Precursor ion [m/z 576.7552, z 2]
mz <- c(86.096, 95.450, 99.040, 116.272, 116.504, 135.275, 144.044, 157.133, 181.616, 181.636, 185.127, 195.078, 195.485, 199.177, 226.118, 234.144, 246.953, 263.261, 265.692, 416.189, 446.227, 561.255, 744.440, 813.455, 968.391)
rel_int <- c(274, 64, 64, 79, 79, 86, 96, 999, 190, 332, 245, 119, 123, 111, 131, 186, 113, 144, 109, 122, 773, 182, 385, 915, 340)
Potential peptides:
#1 AIEDYDPDSK (90%)
Molecular formula: C49H73N11O21 | Calculated monoisotopic mass: 1151.4982 Da | Mass error: -2.1 ppm | Share of listed intensity explained: 48% | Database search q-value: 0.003 | Neutral mass: 1151.496 Da
Annotated peaks: 86.096 (imm(L/I)); 157.133 (a2+); 185.127 (b2+); 234.144 (y2+); 446.227 (y4+); 561.255 (y5+); 968.391 (y8+)

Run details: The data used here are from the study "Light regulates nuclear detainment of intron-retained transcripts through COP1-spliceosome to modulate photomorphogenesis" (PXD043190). The sample analysed here came from Arabidopsis thaliana. Conditions of this sample: genotype: DCS3 overexpression (HA tag); treatment: immunoprecipitation bait DCS3 (HA tag). Proteins were digested with trypsin. Instrument used: Orbitrap Fusion. Fragmentation used: HCD.